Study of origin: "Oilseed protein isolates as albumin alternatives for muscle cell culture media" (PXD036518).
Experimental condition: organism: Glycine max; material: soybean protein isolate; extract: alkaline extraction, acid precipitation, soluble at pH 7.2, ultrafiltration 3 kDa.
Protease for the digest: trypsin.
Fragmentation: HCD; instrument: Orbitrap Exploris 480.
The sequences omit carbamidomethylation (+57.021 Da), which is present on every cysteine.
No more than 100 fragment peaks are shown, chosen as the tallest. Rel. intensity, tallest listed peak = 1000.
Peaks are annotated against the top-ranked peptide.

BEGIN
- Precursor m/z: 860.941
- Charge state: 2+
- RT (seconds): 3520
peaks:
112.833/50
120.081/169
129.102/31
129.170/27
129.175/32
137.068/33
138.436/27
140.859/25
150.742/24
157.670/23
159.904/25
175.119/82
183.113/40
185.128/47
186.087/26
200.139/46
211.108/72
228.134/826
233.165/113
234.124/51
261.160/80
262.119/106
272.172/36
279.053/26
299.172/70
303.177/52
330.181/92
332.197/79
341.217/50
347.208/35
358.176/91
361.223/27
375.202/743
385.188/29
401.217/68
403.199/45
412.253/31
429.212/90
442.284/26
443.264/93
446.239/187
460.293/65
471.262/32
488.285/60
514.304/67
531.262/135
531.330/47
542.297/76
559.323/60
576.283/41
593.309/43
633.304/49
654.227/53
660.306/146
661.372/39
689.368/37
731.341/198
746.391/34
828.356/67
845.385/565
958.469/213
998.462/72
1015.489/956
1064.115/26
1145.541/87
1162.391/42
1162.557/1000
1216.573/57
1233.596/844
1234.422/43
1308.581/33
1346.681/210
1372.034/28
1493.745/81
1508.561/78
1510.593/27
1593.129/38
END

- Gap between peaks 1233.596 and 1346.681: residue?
  Difference 113.085, in line with leucine or isoleucine (L/I) (residue mass 113.084).

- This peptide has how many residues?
  Residue count: 15.

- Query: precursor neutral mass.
  From (m/z − 1.00728) × 2 we get 1719.867 Da.

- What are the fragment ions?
  imm. F (120.08); y(1) (175.12); internal LA (185.13); internal NA (186.09); a(2) (200.14); b(2)-NH3 (211.11); b(2) (228.13); internal FL-CO (233.17); internal NF-CO (234.12); internal FL (261.16); internal NF (262.12); internal INA (299.17); y(2) (303.18); internal FLA (332.20); a(3) (347.21); b(3)-NH3 (358.18); b(3) (375.20); internal NFLA (446.24); a(4) (460.29); b(4)-NH3 (471.26); b(4) (488.29); y(4) (531.26); a(5) (531.33); b(5)-NH3 (542.30); b(5) (559.32); y(5) (660.31); b(6)-NH3 (689.37); y(6) (731.34); b(7)-NH3 (746.39); y(7)-NH3 (828.36); y(7) (845.39); y(8) (958.47); y(9)-NH3 (998.46); y(9) (1015.49); y(10)-NH3 (1145.54); y(10) (1162.56); y(11)-NH3 (1216.57); y(11) (1233.60); y(12) (1346.68); y(13) (1493.75)

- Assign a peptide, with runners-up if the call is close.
  LNFLAFGINAENNQR
Estimated confidence: 0.99

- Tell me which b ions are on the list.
  b2, b3, b4 and b5.

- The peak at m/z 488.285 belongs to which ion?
  What appears at m/z 488.285 is b(4), namely the first 4 residues (LNFL), charge 1+.

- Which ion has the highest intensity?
  For m/z 1162.557, the assignment is y(10): the last 10 residues (FGINAENNQR), charge 1+.

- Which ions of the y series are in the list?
  y1, y2, y4, y5, y6, y7, y8, y9, y10, y11, y12 and y13.